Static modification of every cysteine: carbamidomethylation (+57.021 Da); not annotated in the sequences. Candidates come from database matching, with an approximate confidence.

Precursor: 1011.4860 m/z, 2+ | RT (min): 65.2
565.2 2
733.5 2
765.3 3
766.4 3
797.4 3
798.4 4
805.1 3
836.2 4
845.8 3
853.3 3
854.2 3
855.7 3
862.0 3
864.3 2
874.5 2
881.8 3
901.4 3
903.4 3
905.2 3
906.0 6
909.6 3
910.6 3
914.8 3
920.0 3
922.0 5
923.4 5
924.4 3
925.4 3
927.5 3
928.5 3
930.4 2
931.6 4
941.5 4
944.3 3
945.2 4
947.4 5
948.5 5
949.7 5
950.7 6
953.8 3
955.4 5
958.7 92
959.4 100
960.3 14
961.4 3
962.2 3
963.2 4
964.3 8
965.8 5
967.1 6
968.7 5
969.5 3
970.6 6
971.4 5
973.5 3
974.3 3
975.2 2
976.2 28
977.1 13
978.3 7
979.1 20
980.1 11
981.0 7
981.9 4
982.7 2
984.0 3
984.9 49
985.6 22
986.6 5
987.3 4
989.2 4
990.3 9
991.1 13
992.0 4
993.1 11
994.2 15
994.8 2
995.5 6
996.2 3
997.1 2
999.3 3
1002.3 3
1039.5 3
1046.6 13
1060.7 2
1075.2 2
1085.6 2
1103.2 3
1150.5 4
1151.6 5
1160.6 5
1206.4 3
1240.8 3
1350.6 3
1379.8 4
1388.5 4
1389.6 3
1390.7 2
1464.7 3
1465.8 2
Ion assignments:
y_9 990.3
y_10 1150.5
y_12 1350.6
b_11 1160.6
Top hit: ISGADIN(deam)SICQESGMLAVR
Certainty: very low, 30%
Other candidates: ISGADINSICQ(deam)ESGMLAVR (very low, 5%)
These differ only in where the modification sits.

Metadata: The proteins were cleaved with trypsin. MS/MS fragmentation: CID. Low-resolution MS/MS; allow 0.5 m/z on fragment masses.